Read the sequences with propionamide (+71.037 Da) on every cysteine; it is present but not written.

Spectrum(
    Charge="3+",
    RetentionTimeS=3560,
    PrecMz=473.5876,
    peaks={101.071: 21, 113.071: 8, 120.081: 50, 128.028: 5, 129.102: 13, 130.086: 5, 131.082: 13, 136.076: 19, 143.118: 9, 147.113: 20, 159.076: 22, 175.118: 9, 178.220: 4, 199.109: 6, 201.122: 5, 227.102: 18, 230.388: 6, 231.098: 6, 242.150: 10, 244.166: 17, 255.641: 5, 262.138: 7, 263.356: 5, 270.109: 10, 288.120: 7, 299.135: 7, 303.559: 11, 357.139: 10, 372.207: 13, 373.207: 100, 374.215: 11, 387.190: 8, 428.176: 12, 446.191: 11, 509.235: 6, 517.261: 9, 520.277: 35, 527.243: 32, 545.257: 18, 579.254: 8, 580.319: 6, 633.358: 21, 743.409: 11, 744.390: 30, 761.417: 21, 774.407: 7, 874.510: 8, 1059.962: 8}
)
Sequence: ASGTEVIQLFPEK [high]
PTMs: none | Observed mass: 1417.741 Da | Order taken from the database: A1-S2, G3-E5, P11-E12
Interpreted peaks: 101.071 = Q immonium | 120.081 = F immonium | 129.102 = y1-H2O | 130.086 = y1-NH3 | 131.082 = a2 | 147.113 = y1 | 159.076 = b2 | 199.109 = internal PE-CO | 227.102 = internal PE | 231.098 = internal TE | 242.150 = internal IQ | 270.109 = internal GTE-H2O | 288.120 = internal GTE | 299.135 = b4-H2O | 372.207 = y6-H2O++ | 373.207 = y3 | 387.190 = internal GTEV | 428.176 = b5-H2O | 446.191 = b5 | 517.261 = a6 | 520.277 = y4 | 527.243 = b6-H2O | 545.257 = b6 | 633.358 = y5 | 743.409 = y6-H2O | 744.390 = y6-NH3 | 761.417 = y6 | 874.510 = y7

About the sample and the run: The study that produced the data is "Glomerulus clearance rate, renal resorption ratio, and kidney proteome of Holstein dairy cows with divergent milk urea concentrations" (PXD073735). The specimen is from Bos taurus. Recorded for this sample: strain: German Holstein; material: kidney cortex and medulla; medium: total mixed ration, 15% crude protein. Cleaved with trypsin. Spectrometer: Q Exactive HF.